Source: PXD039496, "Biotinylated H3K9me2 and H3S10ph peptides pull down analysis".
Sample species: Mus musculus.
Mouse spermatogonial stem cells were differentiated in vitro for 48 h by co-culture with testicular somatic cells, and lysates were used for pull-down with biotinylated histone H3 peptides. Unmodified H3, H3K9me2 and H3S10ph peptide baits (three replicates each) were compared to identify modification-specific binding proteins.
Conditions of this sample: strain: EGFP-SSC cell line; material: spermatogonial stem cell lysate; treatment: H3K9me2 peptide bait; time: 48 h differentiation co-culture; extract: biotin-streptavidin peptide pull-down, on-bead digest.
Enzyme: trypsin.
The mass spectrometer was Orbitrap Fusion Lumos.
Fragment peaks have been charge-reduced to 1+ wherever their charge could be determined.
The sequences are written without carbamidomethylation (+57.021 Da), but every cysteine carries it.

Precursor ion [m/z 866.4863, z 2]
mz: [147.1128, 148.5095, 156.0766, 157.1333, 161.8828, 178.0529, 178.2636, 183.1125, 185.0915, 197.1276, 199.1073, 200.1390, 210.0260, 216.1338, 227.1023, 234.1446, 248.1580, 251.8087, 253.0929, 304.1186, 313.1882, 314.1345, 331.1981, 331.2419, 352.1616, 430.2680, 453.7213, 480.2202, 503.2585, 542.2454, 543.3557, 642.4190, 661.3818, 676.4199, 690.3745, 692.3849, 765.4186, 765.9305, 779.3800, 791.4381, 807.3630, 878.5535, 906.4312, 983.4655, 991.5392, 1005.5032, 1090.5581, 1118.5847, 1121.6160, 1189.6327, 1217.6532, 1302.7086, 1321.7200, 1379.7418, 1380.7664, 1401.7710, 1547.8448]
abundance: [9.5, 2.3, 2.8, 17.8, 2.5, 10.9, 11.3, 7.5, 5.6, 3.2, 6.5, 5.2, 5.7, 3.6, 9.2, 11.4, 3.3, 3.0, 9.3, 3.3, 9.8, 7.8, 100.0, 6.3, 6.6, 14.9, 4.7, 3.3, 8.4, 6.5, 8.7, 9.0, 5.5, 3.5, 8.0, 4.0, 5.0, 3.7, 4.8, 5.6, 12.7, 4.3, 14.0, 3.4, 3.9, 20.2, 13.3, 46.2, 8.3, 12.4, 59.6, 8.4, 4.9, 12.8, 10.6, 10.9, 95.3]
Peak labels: y1 = 147.1128 | a2 = 157.1333 | internal PS = 185.0915 | internal VP = 197.1276 | internal PE-28 = 199.1073 | y2-18 = 216.1338 | internal PE = 227.1023 | y2 = 234.1446 | y3-18 = 313.1882 | internal PES = 314.1345 | y3 = 331.1981 | y4 = 430.2680 | internal DQHV = 480.2202 | internal PESLD = 542.2454 | y5 = 543.3557 | y6 = 642.4190 | y12^2 = 661.3818 | b13-18^2 = 692.3849 | y14-18^2 = 765.4186 | y8 = 878.5535 | b10 = 1090.5581 | y10 = 1121.6160 | b11 = 1189.6327 | b12 = 1302.7086 | b13 = 1401.7710 | y14 = 1547.8448
Best match: AIPESLDQHVVLVPSK, probability 99%
Elemental formula: C78H130N20O24; Precursor error: +0.8 ppm; Neutral mass: 1730.958 Da; Residues whose order the peaks leave open: A1-I2, P3-E4, S5-L6, D7-Q8, H9-V10